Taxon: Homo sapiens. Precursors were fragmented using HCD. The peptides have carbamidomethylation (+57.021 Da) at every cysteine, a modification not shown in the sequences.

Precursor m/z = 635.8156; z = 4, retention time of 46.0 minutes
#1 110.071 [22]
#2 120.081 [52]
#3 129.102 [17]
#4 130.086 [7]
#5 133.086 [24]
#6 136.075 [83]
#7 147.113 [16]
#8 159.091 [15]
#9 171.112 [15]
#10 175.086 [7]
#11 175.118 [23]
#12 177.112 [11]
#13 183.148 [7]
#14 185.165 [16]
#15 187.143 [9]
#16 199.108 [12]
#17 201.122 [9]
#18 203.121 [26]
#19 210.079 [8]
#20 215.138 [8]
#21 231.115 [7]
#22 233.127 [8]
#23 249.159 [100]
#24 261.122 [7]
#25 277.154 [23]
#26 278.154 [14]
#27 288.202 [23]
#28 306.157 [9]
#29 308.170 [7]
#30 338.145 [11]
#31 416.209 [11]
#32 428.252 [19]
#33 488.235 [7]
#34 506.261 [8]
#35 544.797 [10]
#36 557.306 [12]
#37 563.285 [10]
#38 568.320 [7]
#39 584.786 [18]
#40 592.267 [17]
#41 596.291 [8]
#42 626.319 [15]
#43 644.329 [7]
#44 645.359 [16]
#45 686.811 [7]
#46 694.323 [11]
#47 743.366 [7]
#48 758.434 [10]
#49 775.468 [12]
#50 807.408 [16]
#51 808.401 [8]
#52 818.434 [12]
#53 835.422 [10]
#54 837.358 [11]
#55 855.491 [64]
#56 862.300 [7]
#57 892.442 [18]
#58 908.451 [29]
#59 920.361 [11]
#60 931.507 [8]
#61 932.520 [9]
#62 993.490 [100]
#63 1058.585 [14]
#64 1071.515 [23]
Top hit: QAQEQEDWKKYITGTDILDMK
Confidence: probable, 90%
Modified residues: none | Molecular formula: C111H174N28O38S | Calculated monoisotopic mass: 2539.2265 Da | Explained intensity: 26% | Cleavages seen: 6 of 20 | Protein: Transmembrane emp24 domain-containing protein 5 (TMED5, Q9Y3A6) | Measured neutral mass: 2539.233 Da | Residues the ladder does not order: Q1-I12, T15-I17, L18-D19
Marked peaks: 129.102 -> y1-H2O; 130.086 -> y1-NH3; 136.075 -> imm Y; 147.113 -> y1; 159.091 -> imm W; 278.154 -> y2; 506.261 -> y4; 626.319 -> y11-H2O++; 835.422 -> y7; 892.442 -> y8; 993.490 -> y9